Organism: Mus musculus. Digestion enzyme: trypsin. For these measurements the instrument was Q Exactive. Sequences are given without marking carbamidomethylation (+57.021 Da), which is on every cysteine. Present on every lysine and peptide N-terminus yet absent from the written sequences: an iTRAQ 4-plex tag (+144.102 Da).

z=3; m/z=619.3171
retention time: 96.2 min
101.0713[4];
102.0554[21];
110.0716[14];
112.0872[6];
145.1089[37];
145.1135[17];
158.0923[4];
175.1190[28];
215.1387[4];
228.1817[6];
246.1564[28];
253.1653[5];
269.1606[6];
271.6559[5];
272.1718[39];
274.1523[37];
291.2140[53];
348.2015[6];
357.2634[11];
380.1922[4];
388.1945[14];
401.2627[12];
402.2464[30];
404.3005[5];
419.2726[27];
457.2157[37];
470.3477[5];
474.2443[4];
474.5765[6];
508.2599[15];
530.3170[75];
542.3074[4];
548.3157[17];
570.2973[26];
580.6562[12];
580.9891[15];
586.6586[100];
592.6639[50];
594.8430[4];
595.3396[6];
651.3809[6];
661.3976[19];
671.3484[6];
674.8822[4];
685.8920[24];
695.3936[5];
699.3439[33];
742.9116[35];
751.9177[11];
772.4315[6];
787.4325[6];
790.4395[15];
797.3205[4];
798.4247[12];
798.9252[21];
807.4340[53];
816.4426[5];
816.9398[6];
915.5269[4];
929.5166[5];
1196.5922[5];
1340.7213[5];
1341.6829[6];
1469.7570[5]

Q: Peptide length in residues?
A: The peptide has 12 residues.

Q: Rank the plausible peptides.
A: ENS[Phospho]IELRELEQK
Estimated confidence: 0.99
Other contenders: none close

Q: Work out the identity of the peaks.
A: 101.0713 [immonium Q], 102.0554 [immonium E], 112.0872 [immonium R-NH3], 145.1089 [tag ion], 246.1564 [a(1)], 274.1523 [b(1)], 291.2140 [y(1)], 388.1945 [b(2)], 401.2627 [y(2)-H2O], 402.2464 [y(2)-NH3], 419.2726 [y(2)], 457.2157 [b(3)-H3PO4], 530.3170 [y(7)++], 548.3157 [y(3)], 570.2973 [b(4)-H3PO4], 586.6586 [precursor-H3PO4+++], 594.8430 [y(8)++], 595.3396 [y(8)++ 13C], 651.3809 [y(9)++], 661.3976 [y(4)], 685.8920 [y(10)-H3PO4++], 699.3439 [b(5)-H3PO4], 742.9116 [y(11)-H3PO4++], 772.4315 [y(5)-H2O], 790.4395 [y(5)], 797.3205 [b(5)], 929.5166 [y(6)-NH3]

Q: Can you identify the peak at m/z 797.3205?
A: m/z 797.3205 corresponds to b(5), i.e. the first 5 residues (ENSIE), charge 1+.